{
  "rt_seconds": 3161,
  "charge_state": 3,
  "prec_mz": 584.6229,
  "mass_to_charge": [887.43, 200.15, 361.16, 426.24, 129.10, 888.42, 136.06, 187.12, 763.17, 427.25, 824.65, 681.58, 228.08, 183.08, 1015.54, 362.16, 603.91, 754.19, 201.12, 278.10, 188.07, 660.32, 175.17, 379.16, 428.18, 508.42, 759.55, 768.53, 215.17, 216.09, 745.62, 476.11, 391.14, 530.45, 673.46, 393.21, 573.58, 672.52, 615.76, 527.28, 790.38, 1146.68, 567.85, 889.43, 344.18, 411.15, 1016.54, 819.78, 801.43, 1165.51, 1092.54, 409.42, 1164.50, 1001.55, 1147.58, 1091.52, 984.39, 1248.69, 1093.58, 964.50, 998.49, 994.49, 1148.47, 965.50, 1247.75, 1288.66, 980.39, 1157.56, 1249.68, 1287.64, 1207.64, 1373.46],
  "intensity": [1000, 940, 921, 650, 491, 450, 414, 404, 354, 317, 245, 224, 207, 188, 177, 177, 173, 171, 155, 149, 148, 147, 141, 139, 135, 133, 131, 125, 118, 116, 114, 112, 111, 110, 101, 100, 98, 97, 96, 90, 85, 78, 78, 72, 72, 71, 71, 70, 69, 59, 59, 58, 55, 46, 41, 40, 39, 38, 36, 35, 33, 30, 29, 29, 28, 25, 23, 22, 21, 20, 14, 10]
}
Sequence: NLYNTMKPSNLDWR
Posterior probability: 99%
Modifications: none
Elemental formula: C77H118N22O23S
Intensity explained: 51%
Backbone bonds with an ion: 10 of 13
Explained peaks: immonium Y at 136.06 | y1+ at 175.17 | a2+ at 200.15 | b2+ at 228.08 | y2-NH3+ at 344.18 | y2+ at 361.16 | y2+ iso1 at 362.16 | b3+ at 391.14 | y3+ at 476.11 | y8++ at 508.42 | y10-NH3++ or y10-H2O++ at 615.76 | y11-H2O++ at 672.52 | y11++ at 681.58 | y12++ at 763.17 | y6+ at 790.38 | y7+ at 887.43 | y7+ iso1 at 888.42 | y8-NH3+ at 998.49 | y8+ at 1015.54 | y8+ iso1 at 1016.54 | y9+ at 1146.68 | y9+ iso1 at 1147.58 | y10+ at 1247.75

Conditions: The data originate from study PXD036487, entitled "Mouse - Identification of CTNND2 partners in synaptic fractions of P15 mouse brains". The sample originates from Mus musculus. Experimental condition: strain: Swiss; material: brain synaptic membrane fraction; time: postnatal day 15. Proteins were proteolysed with trypsin. MS/MS on Orbitrap Fusion, fragmentation by HCD. Fragment masses are of low resolution, good to about 0.5 m/z.